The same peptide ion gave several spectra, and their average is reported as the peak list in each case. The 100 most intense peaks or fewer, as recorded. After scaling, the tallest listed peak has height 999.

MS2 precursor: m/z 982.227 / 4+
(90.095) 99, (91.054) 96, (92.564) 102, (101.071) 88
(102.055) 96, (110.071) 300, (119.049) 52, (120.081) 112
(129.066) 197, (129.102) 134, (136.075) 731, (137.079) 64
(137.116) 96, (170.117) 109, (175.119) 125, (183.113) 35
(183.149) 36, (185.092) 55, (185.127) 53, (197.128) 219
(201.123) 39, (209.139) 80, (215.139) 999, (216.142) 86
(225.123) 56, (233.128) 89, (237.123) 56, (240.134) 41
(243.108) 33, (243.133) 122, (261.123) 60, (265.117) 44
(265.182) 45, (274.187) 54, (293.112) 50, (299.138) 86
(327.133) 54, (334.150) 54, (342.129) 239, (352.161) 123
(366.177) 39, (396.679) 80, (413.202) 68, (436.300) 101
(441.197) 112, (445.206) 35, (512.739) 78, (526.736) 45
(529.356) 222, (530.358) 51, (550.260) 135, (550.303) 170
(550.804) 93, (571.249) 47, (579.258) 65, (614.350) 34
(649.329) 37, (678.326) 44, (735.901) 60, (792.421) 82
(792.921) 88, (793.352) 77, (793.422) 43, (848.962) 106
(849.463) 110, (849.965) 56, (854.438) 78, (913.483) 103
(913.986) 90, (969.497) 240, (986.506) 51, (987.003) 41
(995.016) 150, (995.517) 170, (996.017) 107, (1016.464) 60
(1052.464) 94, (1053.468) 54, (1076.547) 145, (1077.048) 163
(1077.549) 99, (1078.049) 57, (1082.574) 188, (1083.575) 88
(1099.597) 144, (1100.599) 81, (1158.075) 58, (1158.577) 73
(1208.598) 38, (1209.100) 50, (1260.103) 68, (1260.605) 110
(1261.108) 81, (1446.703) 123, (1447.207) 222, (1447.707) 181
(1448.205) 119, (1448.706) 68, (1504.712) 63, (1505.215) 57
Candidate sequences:
1) EIPDEVHVDPYLCTYYYEINNQKPPFNDVRVR | probable, 90%
Calculated monoisotopic mass: 3924.8781 Da
Intensity explained: 72%
Source protein: Periplasmic oligopeptide-binding protein OppA (oppA, P23843)
Residues: 285-316
Protein's organism: Escherichia coli
Stretches of unproven order: E1-I2, P3-D9, P10-L12, N20-Q22, P24-D28, V29-R30
Identified fragments: 175.12 [y1], 274.19 [y2], 529.36 [y4], 265.18 [y4 2+], 1099.60 [y9], 550.30 [y9 2+], 614.35 [y10 2+], 792.42 [y13 2+], 848.96 [y14 2+], 913.48 [y15 2+], 995.02 [y16 2+], 1076.55 [y17 2+], 1158.08 [y18 2+], 1208.60 [y19 2+], 1260.10 [y20 2+], 1446.70 [y23 2+], 243.13 [b2], 1082.57 [y9-NH3], 986.51 [y16-NH3 2+], 225.12 [b2-H2O], 1016.46 [b9-H2O], 102.06 [a1], 215.14 [a2], 233.13 [PY-CO internal], 237.12 [TY-CO internal], 243.11 [NQ internal], 261.12 [PY internal], 265.12 [TY internal], 293.11 [YE internal], 299.14 [YY-CO internal], 327.13 [YY internal], 342.13 [PDE internal], 352.16 [HVD internal], 366.18 [EVH internal], 441.20 [PDEV internal], 571.25 [PPFND internal], 101.07 [imm. Q], 110.07 [imm. H], 120.08 [imm. F], 136.08 [imm. Y], 137.08 [imm. Y 13C], 216.14 [a2 13C], 530.36 [y4 13C], 550.80 [y9 2+ 13C], 792.92 [y13 2+ 13C], 793.42 [y13 2+ 13C2], 849.46 [y14 2+ 13C], 849.97 [y14 2+ 13C2], 913.99 [y15 2+ 13C], 987.00 [y16-NH3 2+ 13C], 995.52 [y16 2+ 13C], 996.02 [y16 2+ 13C2], 1077.05 [y17 2+ 13C], 1077.55 [y17 2+ 13C2], 1078.05 [y17 2+ 13C3], 1083.58 [y9-NH3 13C], 1100.60 [y9 13C], 1158.58 [y18 2+ 13C], 1209.10 [y19 2+ 13C], 1260.61 [y20 2+ 13C], 1261.11 [y20 2+ 13C2], 1447.21 [y23 2+ 13C], 1447.71 [y23 2+ 13C2], 1448.21 [y23 2+ 13C3]

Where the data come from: The material is from Escherichia coli. Ions fragmented via HCD.